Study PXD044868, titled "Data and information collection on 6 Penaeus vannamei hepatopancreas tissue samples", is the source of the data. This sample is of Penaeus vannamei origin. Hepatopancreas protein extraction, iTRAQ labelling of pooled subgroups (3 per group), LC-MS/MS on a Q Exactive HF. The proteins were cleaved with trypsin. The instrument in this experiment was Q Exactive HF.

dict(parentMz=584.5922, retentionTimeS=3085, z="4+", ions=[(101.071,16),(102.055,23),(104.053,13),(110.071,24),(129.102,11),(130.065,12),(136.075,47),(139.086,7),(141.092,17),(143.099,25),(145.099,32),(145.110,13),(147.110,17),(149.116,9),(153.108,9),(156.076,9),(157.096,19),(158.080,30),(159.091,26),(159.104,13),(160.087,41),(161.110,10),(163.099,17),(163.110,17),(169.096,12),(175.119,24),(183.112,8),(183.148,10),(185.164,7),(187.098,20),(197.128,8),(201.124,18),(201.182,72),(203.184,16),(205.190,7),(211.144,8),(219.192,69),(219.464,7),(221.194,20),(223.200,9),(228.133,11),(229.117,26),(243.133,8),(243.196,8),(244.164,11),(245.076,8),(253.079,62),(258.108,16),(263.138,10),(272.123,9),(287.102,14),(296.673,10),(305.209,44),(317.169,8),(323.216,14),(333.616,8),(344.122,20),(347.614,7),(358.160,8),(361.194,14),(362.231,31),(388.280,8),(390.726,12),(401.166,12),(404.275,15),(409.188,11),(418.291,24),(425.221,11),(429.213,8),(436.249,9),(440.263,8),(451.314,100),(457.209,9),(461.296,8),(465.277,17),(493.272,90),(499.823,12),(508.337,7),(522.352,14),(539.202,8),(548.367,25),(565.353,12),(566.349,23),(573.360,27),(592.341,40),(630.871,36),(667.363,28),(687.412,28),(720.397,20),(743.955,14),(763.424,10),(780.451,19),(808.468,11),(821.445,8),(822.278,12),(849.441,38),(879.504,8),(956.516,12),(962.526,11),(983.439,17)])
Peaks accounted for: 451.314 [y1] | 566.349 [y2] | 499.823 [y3 2+] | 573.360 [y4 2+] | 630.871 [y5 2+] | 687.412 [y6 2+] | 743.955 [y7 2+] | 808.468 [y8 2+] | 362.231 [b1] | 493.272 [b2] | 592.341 [b3] | 720.397 [b4] | 849.441 [b5] | 962.526 [b6] | 465.277 [a2] | 821.445 [a5] | 101.071 [immonium Q] | 102.055 [immonium E] | 104.053 [immonium M] | 305.209 [intact tag]
Suggested sequence: (itraq8)-GMVQELLDFK(itraq8)DK(itraq8)
Confidence: firm
Chemical formula: C84[13C]21H175N24[15N]3O29S
Monoisotopic mass: 2334.3385 Da
Residues whose order the peaks leave open: none